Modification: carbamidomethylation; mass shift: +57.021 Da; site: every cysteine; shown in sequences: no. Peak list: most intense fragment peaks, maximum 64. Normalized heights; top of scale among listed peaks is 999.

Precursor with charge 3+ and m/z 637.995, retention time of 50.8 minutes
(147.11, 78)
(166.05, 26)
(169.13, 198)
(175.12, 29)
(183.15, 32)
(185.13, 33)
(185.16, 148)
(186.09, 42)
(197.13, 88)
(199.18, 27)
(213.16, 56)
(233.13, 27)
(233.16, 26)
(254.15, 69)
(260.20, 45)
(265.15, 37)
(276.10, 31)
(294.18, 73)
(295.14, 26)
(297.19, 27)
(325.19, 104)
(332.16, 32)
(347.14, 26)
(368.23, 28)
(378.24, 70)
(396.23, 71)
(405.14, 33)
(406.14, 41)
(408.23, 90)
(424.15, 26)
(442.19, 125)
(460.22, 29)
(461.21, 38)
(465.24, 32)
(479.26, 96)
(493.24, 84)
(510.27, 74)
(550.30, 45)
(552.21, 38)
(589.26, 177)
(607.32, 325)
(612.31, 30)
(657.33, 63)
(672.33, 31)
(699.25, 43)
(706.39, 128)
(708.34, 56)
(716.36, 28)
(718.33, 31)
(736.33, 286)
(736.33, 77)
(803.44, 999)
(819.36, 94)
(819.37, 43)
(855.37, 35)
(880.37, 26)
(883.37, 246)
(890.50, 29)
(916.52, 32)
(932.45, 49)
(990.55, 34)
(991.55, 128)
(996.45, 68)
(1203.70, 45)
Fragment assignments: 147.11 y1 +K, 294.18 y2 +F, 408.23 y3 +N, 479.26 y4 +A, 550.30 y5 +A, 607.32 y6 +G, 706.39 y7 +V, 803.44 y8 +P, 916.52 y9 +L, 185.13 b2 +LA, 332.16 b3 +M(ox), 460.22 b4 +Q, 589.26 b5 +E, 736.33 b6 +F, 883.37 b7 +M(ox), 996.45 b8 +I, 396.23 b4-CH4SO, 672.33 b6-CH4SO, 819.37 b7-CH4SO, 932.45 b8-CH4SO, 708.34 a6, 855.37 a7, 169.13 int. PV-CO, 186.09 int. AN, 197.13 int. PV, 254.15 int. PVG, 276.10 int. M(ox)Q, 325.19 int. PVGA, 347.14 int. AM(ox)Q, 405.14 int. M(ox)QE, 406.14 int. EFM(ox)-H2O, 424.15 int. EFM(ox), 510.27 int. PVGAAN, 552.21 int. M(ox)QEF
Ranking:
1. LAM(ox)QEFM(ox)ILPVGAANFK (99%)
PTMs: oxidation on M3 and oxidation on M7; Calculated monoisotopic mass: 1910.9634 Da; Explained intensity: 68%; Bond coverage: 15 of 16; From protein: phosphopyruvate hydratase (ENO1, A0A8P0PFC0); Taxon: Canis lupus; Neutral mass: 1910.963 Da

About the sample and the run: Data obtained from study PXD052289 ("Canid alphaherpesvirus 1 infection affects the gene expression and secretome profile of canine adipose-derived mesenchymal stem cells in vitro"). Organism(s): Canis lupus familiaris. The study asks how infection with canid alphaherpesvirus 1 changes canine adipose-derived mesenchymal stem cells. Cells from six donor dogs were left uninfected or infected, and the proteins they secreted into serum-free medium over 48 hours were profiled by label-free LC-MS/MS. The sample: material: secretome (conditioned medium) of adipose-derived mesenchymal stem cells; medium: DMEM low glucose. Cleaved with trypsin. Which instrument? Q Exactive Plus.